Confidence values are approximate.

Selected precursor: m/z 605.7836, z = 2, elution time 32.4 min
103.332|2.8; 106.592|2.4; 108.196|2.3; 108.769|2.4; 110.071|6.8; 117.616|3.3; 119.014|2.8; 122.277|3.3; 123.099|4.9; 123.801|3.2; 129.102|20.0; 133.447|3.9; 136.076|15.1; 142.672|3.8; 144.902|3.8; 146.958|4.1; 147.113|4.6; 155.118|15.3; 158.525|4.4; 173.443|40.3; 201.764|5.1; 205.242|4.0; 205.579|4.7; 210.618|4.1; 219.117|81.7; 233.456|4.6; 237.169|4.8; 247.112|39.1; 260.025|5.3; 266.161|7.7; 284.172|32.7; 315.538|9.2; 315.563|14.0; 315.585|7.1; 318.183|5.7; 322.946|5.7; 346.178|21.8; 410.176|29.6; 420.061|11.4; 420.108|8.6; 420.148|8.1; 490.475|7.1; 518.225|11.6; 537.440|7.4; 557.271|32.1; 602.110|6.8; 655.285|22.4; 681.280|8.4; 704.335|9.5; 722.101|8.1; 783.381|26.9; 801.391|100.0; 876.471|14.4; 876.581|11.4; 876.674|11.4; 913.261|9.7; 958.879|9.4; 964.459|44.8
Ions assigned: y1 147.113; y2 284.172; y5 557.271; y6 704.335; y7 801.391; y8 964.459; b2 247.112; b3 410.176; y1-H2O 129.102; y2-H2O 266.161; y7-H2O 783.381; b3-CH4SO 346.178; a2 219.117; internal PFTGD 518.225; internal PFTGDH 655.285; imm(H) 110.071; imm(Y) 136.076
Peptide matches:
1. M(+15.99)VYPFTGDHK: 0.99
Modified residues: oxidation on M1
Formula: C55H79N13O16S
Mass error: +3.1 ppm
Share of listed intensity explained: 63%
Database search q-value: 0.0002
Protein match: ATP-citrate synthase (ACLY, P53396)
Location: 529-538
Taxon: Homo sapiens

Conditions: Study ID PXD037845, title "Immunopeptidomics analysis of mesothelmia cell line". Origin (species): Homo sapiens. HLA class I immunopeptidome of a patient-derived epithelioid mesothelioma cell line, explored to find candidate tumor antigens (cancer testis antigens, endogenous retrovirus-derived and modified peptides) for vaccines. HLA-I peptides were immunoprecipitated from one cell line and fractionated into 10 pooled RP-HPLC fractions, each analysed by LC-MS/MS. These peptides were analyzed without prior protease digestion. Mass spectrometer used: Orbitrap Fusion.